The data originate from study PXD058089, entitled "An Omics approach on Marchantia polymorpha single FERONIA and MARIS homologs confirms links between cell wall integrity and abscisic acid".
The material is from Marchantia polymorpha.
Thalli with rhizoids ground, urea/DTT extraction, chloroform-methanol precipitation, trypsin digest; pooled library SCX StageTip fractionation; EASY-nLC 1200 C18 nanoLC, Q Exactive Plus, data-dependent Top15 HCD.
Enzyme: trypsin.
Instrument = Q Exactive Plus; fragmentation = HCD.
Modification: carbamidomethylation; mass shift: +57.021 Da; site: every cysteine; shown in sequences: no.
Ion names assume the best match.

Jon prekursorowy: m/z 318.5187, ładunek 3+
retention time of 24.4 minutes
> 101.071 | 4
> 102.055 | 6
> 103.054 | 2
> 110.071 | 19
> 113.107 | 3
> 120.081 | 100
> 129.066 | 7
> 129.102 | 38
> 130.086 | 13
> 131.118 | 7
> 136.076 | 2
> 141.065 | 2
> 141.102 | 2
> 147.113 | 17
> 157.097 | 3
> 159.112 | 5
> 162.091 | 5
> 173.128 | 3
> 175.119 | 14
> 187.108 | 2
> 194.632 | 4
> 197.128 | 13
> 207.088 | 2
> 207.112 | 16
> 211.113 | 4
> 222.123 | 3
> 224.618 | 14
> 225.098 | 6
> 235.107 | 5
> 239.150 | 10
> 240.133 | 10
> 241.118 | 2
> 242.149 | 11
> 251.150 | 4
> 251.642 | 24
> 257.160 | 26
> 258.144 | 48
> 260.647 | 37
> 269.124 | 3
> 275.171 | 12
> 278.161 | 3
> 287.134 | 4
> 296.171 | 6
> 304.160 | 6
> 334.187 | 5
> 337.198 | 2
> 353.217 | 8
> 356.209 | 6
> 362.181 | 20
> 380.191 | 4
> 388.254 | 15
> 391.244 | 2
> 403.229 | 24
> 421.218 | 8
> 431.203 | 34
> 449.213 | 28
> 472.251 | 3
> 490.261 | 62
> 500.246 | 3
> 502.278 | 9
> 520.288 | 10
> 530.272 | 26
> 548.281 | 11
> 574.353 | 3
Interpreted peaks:
y1+: 147.113
y2+: 275.171
y3+: 388.254
y3++: 194.632
y5+: 574.353
y6++: 356.209
b3+: 380.191
y1-H2O+: 129.102
y1-NH3+: 130.086
y2-H2O+: 257.160
y2-NH3+: 258.144
b3-H2O+: 362.181
b4-H2O+: 449.213
b5-H2O+: 548.281
a1+: 102.055
immonium Q: 101.071
immonium H: 110.071
Assignment: ELHSVLQK
Confidence: 0.99
Modified residues: none
Backbone bonds with an ion: 5 of 7
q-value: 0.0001
Order not shown by the fragments: E1-L2, S4-V5